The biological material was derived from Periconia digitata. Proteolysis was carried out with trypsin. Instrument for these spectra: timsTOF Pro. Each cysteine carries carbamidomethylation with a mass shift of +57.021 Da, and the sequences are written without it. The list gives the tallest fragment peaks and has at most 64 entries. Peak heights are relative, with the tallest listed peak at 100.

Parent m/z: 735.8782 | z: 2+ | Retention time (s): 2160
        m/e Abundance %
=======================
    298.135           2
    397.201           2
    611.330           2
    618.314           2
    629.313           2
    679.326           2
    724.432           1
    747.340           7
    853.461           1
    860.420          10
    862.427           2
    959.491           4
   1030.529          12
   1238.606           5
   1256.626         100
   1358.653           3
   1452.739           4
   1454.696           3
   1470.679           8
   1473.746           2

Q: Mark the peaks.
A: 747.340 [y(5)] | 860.420 [y(6)] | 959.491 [y(7)] | 1030.529 [y(8)] | 1256.626 [y(10)] | 611.330 [b(6)] | 724.432 [b(7)] | 853.461 [b(8)] | 1238.606 [y(10)-H2O]

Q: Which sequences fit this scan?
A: LTPEAVLEQWER
Probability: 99%
Not ruled out: none

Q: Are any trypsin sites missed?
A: No site was missed.

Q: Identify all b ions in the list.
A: b6, b7 and b8.

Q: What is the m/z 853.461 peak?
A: mz=853.461; ion=b(8); description=the first 8 residues (LTPEAVLE), charge 1+

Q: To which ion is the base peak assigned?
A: Identity of m/z 1256.626: y(10) - the last 10 residues (PEAVLEQWER), charge 1+.